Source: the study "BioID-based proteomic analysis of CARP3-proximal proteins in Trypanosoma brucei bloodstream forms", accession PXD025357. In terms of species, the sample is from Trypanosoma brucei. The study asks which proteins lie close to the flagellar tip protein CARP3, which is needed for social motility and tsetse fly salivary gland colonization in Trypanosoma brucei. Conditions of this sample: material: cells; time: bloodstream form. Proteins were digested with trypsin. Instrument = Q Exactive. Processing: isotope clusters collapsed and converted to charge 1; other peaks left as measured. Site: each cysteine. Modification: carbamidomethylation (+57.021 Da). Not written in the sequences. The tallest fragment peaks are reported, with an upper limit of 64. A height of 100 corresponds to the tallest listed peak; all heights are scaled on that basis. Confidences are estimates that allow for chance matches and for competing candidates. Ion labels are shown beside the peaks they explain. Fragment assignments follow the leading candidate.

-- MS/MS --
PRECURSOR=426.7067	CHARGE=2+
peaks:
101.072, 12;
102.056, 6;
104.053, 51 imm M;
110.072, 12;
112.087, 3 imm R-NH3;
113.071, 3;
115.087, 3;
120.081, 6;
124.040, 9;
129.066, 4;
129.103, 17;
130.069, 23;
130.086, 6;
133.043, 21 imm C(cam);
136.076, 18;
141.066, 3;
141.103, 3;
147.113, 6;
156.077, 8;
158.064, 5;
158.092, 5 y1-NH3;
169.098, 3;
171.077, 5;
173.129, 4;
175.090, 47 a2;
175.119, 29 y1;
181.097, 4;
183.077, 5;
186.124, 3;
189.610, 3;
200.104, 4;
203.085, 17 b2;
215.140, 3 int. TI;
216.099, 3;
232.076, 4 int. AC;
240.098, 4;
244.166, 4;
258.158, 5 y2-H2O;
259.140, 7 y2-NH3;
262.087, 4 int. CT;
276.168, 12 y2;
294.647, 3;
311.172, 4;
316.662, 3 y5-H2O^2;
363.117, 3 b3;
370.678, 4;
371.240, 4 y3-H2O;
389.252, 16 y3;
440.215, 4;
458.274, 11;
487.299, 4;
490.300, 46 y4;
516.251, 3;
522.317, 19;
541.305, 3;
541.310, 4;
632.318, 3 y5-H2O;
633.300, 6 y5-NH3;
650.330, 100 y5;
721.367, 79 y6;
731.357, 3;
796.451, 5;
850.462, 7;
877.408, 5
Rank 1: MACTITR (confidence 99%)
Molecular formula: C33H61N11O11S2 | Theoretical neutral mass: 851.3993 Da | Mass error: -0.6 ppm | Bond coverage: 6 of 6 | Observed mass: 851.399 Da